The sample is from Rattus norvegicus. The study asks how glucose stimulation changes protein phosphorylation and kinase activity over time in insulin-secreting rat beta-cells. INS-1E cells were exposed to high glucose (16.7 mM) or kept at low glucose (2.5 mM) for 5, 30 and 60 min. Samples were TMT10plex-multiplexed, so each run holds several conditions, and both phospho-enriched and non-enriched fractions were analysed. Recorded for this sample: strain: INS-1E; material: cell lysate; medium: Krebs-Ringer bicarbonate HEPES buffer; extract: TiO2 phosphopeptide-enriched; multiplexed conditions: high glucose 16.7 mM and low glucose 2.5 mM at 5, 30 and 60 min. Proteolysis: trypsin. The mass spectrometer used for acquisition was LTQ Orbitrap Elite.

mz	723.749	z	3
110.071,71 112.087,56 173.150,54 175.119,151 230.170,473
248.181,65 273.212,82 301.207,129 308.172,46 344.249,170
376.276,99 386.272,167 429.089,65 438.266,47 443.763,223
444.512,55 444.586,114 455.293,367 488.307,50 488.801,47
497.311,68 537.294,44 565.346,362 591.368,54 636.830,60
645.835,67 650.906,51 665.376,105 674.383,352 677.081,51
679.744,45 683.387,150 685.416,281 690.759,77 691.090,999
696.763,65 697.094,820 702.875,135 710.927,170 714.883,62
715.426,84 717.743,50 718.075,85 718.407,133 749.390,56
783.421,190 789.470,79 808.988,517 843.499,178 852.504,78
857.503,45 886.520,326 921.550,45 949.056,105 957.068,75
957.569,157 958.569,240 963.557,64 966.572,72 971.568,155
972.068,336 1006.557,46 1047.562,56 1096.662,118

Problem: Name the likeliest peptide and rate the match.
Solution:
1) [+229.1629]-RS[+79.9663]PVPARPLPPTSQK[+229.1629] (99%)

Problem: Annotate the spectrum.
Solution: 112.087: imm. R-NH3; 230.170: intact tag; 376.276: y1; 386.272: b1; 443.763: y6++; 455.293: b2-H3PO4; 488.307: b7-H3PO4++; 537.294: b7++; 591.368: y3; 691.090: precursor-H3PO4+++; 710.927: y11++; 717.743: precursor-H2O+++; 718.075: precursor-NH3+++; 718.407: precursor-NH3+++ 13C; 749.390: b4; 789.470: y5; 808.988: y13++; 843.499: y14-H3PO4++; 886.520: y6; 1096.662: y8